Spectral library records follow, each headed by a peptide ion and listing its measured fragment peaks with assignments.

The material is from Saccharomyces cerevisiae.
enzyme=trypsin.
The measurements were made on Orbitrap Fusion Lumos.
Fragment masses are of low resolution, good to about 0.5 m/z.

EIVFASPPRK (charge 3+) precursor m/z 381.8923
peak 129.13 52 (y(1)-H2O)
peak 131.11 30
peak 152.16 35
peak 175.18 36
peak 182.24 45
peak 185.07 29
peak 191.12 50
peak 197.16 57
peak 198.07 34
peak 215.27 52 (a(2))
peak 219.25 98
peak 226.76 28
peak 247.12 50
peak 249.19 40
peak 255.11 50
peak 257.13 28
peak 259.18 32
peak 266.92 43
peak 280.00 32
peak 283.97 34
peak 291.74 31
peak 292.81 53 (y(5)^2)
peak 295.30 33
peak 297.05 28
peak 301.30 45
peak 311.13 31
peak 321.23 27
peak 323.97 27 (b(6)^2 or b(3)-H2O)
peak 332.58 100
peak 333.74 36
peak 341.30 28
peak 346.99 36
peak 364.12 71
peak 365.00 73
peak 400.22 61 (y(3))
peak 401.15 48
peak 497.44 91 (y(4))
peak 527.22 31
peak 584.38 64 (y(5))
peak 655.39 77 (y(6))
Reliability: 99%

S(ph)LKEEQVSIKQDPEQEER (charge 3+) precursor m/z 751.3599
peak 129.09 69
peak 136.10 15
peak 242.23 19
peak 244.13 18
peak 294.57 15
peak 304.08 15 (y(2))
peak 311.18 31 (b(3)-H3PO4)
peak 337.26 15
peak 369.09 17
peak 498.81 15 (b(9)-H3PO4^2)
peak 517.18 15
peak 553.66 25
peak 555.17 22
peak 569.36 27 (b(5)-H3PO4)
peak 580.10 15 (y(9)^2)
peak 593.56 20
peak 626.55 15
peak 628.02 21
peak 631.68 19
peak 643.31 17
peak 645.68 16
peak 653.23 16
peak 656.63 15
peak 658.37 16 (y(16)^3)
peak 662.11 27
peak 684.22 26
peak 701.04 21
peak 702.05 68
peak 719.16 16 (precursor-H3PO4^3)
peak 742.06 21
peak 757.25 15
peak 787.36 100 (y(6))
peak 788.36 27 (y(6) 13C)
peak 902.42 26 (y(7))
peak 922.69 31 (y(15)^2)
peak 986.62 21 (y(16)^2)
peak 996.64 23 (b(9)-H3PO4)
peak 1030.48 26 (y(8))
peak 1158.60 20 (y(9))
peak 1358.72 18 (y(11))
Reliability: 99%